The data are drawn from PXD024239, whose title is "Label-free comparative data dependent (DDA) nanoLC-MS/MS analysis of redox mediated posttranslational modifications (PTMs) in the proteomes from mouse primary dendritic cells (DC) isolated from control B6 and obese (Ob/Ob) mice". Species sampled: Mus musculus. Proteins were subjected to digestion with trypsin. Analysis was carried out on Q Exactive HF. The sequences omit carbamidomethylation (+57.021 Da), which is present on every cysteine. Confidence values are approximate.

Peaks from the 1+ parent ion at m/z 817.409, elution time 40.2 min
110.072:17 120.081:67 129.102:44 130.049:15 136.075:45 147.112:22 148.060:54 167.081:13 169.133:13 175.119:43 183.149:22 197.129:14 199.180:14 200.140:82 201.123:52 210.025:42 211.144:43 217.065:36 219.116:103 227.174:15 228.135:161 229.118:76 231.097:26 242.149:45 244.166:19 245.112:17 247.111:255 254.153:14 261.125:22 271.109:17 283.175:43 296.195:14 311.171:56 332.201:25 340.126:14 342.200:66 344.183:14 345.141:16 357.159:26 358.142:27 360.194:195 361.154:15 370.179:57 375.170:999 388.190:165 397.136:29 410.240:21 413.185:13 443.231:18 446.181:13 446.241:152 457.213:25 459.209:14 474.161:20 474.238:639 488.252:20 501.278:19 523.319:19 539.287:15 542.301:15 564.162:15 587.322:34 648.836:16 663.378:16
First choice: TELDSPR (very likely)
Modifications: none
Chemical formula: C33H56N10O14
Theoretical neutral mass: 816.3977 Da
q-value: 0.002
Order not shown by the fragments: T1-E2, S5-P6
Labelled peaks: 474.24 -> y4, 175.12 -> y1, 587.32 -> y5, 231.10 -> b2, 457.21 -> y4-NH3, 344.18 -> b3, 459.21 -> b4